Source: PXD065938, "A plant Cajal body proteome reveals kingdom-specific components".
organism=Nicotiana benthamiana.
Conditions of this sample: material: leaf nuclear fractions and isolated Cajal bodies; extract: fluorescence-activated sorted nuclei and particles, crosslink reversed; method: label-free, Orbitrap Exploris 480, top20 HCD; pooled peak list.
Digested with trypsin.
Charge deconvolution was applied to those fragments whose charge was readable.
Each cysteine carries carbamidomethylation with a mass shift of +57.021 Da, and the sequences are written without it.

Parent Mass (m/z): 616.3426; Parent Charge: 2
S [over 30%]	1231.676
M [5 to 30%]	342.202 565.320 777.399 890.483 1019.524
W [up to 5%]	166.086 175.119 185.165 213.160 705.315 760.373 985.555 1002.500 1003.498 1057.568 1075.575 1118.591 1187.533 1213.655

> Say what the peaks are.
y1 175.119; y4 565.320; y6 777.399; y7 890.483; y8 1019.524; y9 1118.591; b2 213.160; b3 342.202; b9 1057.568; y6-NH3 760.373; y8-NH3 1002.500; a2 185.165; p 1231.676; y8-NH3 M+1 1003.498

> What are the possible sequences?
1. LVELPDAYRR | almost certain

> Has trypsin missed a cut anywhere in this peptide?
Missed after R9; count 1.